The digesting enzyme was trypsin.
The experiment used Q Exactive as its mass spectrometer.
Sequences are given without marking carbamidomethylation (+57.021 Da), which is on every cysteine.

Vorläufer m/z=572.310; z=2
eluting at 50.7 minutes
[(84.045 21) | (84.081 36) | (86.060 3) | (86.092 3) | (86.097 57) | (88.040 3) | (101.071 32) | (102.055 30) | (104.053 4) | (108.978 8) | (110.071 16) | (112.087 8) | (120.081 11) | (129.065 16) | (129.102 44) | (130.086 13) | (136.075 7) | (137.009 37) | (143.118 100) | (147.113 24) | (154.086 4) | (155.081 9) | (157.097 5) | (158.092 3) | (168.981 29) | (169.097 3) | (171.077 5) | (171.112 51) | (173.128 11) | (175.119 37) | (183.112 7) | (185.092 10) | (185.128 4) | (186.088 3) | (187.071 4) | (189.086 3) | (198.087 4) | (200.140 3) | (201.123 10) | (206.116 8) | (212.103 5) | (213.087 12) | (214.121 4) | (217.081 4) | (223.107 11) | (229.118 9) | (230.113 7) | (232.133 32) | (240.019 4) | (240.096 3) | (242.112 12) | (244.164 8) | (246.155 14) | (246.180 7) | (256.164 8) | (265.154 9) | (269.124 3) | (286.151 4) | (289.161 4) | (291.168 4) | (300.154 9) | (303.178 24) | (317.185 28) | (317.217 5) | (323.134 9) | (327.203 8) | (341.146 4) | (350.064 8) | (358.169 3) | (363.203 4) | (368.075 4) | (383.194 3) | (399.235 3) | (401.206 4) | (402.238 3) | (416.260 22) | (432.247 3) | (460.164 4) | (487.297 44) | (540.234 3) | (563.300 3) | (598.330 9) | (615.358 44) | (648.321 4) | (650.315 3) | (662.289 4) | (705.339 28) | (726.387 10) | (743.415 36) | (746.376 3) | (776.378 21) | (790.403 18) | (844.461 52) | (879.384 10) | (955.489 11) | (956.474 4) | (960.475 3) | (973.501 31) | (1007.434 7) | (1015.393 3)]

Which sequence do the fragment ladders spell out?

The precursor's neutral mass is 1142.605 Da, given m/z 572.310 and charge 2+.

y ions in order from the C-terminus, measured from water plus a proton (19.018):
y1 175.119: +156.101 = R
y2 303.178: +128.059 = Q
y3 416.260: +113.082 = L/I
y4 487.297: +71.037 = A
y5 615.358: +128.061 = Q
y6 743.415: +128.057 = Q
y7 844.461: +101.046 = T
y8 973.501: +129.040 = E
Final y -> MH+: 170.11 = a gap that could be A + V, or G + L/I

We read the b series from the N-terminus, starting from a proton (1.007):
b2 171.112: +170.105 = a gap that could be A + V, or G + L/I
b3 300.154: +129.042 = E
b4 401.206: +101.052 = T

Together the steps give (170.105 Da)ETQQALQR, with each open stretch written as its mass. I and L are not distinguished.

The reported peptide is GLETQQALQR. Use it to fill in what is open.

Gap 170.105 -> GL (170.106)
Peptide mass: 1142.604 Da (calculated).

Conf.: 99%
Identified fragments:
175.119	y1 +R
303.178	y2 +Q
416.260	y3 +L
487.297	y4 +A
615.358	y5 +Q
743.415	y6 +Q
844.461	y7 +T
973.501	y8 +E
171.112	b2 +GL
300.154	b3 +E
401.206	b4 +T
158.092	y1-NH3
286.151	y2-NH3
399.235	y3-NH3
598.330	y5-NH3
726.387	y6-NH3
955.489	y8-H2O
956.474	y8-NH3
383.194	b4-H2O
143.118	a2
563.300	parent-H2O++
185.128	int. AL
212.103	int. TQ-H2O
230.113	int. TQ
358.169	int. TQQ
84.045	imm E-H2O
86.097	imm L/I
101.071	imm Q
102.055	imm E
112.087	imm R-NH3